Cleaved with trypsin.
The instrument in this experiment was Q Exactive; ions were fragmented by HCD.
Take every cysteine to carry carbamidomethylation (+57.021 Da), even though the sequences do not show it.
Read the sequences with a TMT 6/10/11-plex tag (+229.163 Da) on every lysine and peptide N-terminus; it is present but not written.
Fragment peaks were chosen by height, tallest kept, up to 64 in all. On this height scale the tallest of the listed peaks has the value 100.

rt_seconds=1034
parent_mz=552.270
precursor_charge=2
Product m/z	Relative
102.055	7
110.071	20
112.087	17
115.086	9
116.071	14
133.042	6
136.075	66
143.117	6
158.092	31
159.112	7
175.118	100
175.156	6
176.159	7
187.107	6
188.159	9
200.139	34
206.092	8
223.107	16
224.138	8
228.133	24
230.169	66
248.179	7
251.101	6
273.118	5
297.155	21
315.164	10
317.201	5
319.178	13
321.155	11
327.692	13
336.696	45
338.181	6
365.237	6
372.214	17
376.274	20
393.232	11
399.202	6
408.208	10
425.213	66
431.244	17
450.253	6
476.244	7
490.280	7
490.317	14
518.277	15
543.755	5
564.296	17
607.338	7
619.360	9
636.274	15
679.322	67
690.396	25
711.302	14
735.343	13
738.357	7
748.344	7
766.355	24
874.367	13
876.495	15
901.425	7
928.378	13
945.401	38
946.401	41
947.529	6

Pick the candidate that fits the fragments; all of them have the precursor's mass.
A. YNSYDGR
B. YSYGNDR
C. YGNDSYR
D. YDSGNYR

Option C.

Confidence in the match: 99%
Peak assignments: 175.118: y1 +R; 338.181: y2 +Y; 425.213: y3 +S; 711.302: y6 +GND; 393.232: b1 +Y; 450.253: b2 +G; 564.296: b3 +N; 679.322: b4 +D; 766.355: b5 +S; 158.092: y1-NH3; 321.155: y2-NH3; 636.274: y5-H2O; 748.344: b5-H2O; 365.237: a1; 738.357: a5; 543.755: precursor-NH3 2+; 112.087: imm(R-NH3); 136.075: imm(Y); 230.169: whole tag